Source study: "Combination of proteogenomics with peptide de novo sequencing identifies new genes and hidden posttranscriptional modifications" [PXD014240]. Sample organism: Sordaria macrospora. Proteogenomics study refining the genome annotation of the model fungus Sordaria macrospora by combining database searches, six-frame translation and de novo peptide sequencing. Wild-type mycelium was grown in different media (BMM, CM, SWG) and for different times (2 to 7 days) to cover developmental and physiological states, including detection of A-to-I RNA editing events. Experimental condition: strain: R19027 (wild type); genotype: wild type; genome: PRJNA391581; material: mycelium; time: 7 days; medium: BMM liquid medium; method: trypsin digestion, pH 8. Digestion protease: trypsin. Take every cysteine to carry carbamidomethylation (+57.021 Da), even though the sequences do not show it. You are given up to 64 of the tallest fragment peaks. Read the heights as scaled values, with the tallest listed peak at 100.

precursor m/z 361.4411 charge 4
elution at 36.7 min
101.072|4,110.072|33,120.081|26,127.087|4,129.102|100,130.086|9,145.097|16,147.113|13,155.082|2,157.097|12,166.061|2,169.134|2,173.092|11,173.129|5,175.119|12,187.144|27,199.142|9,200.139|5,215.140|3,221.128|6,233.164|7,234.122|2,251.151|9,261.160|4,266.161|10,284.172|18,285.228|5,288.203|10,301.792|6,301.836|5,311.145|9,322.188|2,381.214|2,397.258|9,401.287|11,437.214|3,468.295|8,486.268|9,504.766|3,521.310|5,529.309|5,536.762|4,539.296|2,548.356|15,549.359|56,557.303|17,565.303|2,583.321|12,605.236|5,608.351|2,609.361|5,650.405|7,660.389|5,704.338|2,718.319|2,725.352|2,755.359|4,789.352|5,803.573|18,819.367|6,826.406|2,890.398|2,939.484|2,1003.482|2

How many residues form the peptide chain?
Its length is 13 residues.

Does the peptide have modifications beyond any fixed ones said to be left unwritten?
Yes, it is modified: oxidation on M8.

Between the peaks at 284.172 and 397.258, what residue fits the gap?
The difference is 113.086, which corresponds to leucine or isoleucine (L/I), residue mass 113.084.

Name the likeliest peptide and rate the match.
1) GVTIRDAM[+15.9949]DAIHK (99%)

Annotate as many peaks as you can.
imm(H)	110.07
a2	129.10
y1-NH3	130.09
y1	147.11
b2	157.10
y2-H2O	266.16
y2	284.17
AIH internal	322.19
y3	397.26
DAIH internal	437.21
y4	468.30
TIRD internal	486.27
y9-CH4SO(2+)	504.77
y9(2+)	536.76
y5-H2O	565.30
y5	583.32